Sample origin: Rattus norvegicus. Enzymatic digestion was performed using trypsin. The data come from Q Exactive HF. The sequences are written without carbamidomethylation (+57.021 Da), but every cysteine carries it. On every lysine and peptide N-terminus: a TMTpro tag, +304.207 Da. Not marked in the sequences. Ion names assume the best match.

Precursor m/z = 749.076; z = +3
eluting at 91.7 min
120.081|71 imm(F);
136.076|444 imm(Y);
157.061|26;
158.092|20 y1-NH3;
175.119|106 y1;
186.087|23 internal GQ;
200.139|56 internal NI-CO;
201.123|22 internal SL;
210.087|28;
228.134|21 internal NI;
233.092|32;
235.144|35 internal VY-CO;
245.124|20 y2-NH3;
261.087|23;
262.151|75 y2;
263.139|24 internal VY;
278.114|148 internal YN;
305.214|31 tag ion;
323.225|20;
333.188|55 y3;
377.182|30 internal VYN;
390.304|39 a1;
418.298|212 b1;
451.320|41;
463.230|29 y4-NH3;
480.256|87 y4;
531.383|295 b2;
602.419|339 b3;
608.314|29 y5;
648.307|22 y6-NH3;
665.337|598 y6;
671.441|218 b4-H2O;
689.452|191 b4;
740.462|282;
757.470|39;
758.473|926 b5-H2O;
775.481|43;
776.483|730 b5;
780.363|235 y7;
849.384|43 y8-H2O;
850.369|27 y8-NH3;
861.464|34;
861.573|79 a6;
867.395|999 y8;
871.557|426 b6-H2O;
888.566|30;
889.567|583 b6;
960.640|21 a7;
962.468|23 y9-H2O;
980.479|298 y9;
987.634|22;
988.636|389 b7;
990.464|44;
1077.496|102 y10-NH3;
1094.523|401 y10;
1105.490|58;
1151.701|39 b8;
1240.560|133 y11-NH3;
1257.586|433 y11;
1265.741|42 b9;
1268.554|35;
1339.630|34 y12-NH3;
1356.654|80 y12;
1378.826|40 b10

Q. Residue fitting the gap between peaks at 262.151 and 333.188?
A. The residue matching the gap of 71.037 is alanine (A), residue mass 71.037.

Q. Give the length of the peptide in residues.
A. Residues: 18.

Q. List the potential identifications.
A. {"ILASSLVYNISDGQFASR": "99%"}

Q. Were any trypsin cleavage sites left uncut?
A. No missed cleavages.

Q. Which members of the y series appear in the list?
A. y1, y2, y3, y4, y5, y6, y7, y8, y9, y10, y11 and y12.

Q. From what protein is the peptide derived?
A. HECT domain E3 ubiquitin protein ligase 4 (Hectd4, A0A8I5ZZM0), residues 647 to 664.

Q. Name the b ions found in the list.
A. b1, b2, b3, b4, b5, b6, b7, b8, b9 and b10.